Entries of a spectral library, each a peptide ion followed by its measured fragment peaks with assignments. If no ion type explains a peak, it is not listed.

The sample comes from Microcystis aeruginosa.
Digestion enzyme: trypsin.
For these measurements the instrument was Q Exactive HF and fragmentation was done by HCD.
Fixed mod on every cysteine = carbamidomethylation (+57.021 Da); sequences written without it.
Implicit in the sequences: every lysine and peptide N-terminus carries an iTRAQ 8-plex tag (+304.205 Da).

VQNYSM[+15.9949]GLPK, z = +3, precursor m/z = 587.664
136.076 57 Y immonium
274.687 39 y2^2
305.209 25 intact tag
404.277 53 b1
451.315 59 y1
532.335 27 b2
548.367 100 y2
646.379 39 b3
809.441 18 b4
878.467 12 b5-H2O
896.474 12 b5
Estimated confidence: 99%